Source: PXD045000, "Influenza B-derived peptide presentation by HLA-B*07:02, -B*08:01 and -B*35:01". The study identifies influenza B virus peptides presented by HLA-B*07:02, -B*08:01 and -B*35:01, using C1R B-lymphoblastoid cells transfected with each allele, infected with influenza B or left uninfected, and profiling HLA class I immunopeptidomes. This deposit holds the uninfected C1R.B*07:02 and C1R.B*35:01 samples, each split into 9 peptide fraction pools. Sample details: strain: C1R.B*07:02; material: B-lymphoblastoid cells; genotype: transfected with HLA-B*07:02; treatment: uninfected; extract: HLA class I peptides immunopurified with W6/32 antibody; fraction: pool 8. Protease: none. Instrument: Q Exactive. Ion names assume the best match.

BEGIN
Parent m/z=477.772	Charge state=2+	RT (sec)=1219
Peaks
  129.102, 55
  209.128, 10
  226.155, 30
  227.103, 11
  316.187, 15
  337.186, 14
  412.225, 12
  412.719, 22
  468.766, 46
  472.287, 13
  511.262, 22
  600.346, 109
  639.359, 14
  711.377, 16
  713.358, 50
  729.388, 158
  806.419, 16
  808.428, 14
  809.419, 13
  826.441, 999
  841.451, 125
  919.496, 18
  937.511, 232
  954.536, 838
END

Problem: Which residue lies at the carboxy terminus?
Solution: Leucine or isoleucine, written L/I.

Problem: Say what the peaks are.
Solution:
- y3, 316.187
- y4, 472.287
- y5, 600.346
- y6, 729.388
- y7, 826.441
- b2, 226.155
- b5, 639.359
- b7++, 412.225
- y6-H2O, 711.377
- y7-H2O, 808.428
- y7-NH3, 809.419
- b2-NH3, 209.128
- b3-H2O, 337.186
- b7-NH3, 806.419
- prec-H2O++, 468.766
- prec, 954.536
- PE internal, 227.103
- PEQR internal, 511.262

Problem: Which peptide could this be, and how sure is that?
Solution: KPEQRPSL
Est. probability: 99%
Also possible: none